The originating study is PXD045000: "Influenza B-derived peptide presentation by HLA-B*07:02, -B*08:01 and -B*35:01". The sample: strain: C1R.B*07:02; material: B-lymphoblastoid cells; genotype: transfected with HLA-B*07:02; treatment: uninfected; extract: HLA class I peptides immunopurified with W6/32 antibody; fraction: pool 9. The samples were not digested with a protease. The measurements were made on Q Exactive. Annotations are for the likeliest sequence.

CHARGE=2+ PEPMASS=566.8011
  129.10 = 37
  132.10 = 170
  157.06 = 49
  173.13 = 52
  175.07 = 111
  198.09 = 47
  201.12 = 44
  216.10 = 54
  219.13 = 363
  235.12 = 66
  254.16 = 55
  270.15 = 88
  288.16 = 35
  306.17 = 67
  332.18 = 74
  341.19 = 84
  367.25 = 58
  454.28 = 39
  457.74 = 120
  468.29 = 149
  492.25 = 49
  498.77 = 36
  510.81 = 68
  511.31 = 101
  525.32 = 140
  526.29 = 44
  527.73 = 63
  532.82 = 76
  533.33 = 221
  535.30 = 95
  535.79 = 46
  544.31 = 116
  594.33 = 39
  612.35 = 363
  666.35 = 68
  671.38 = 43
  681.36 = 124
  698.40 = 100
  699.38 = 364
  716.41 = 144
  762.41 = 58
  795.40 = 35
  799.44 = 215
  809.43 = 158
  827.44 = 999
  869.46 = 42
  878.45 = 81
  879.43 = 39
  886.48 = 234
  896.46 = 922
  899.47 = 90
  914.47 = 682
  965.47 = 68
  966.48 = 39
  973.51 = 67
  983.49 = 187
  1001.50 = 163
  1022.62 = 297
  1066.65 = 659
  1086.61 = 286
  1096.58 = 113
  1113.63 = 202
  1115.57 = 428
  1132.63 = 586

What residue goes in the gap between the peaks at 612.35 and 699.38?
A residue mass of 87.03, that of serine (S), matches the observed gap of 87.03.

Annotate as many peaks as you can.
132.10 y1+ +L | 219.13 y2+ +S | 306.17 y3+ +S | 879.43 y9+ | 254.16 b2+ +RP | 367.25 b3+ +L | 454.28 b4+ +S | 525.32 b5+ +A | 612.35 b6+ +S | 699.38 b7+ +S | 827.44 b8+ +Q | 914.47 b9+ +S | 457.74 b9++ | 1001.50 b10+ +S | 201.12 y2-H2O+ | 288.16 y3-H2O+ | 594.33 b6-H2O+ | 681.36 b7-H2O+ | 341.19 b7-H2O++ | 809.43 b8-H2O+ | 896.46 b9-H2O+ | 983.49 b10-H2O+ | 492.25 b10-H2O++ | 671.38 a7+ | 799.44 a8+ | 886.48 a9+ | 973.51 a10+ | 157.06 internal SS-H2O | 175.07 internal SS | 198.09 internal SQ-H2O | 216.10 internal SQ

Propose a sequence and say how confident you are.
* RPLSASSQSSL | confident, 99%

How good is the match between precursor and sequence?
Referenced to the computed m/z of 566.8015, the error is -0.7 ppm.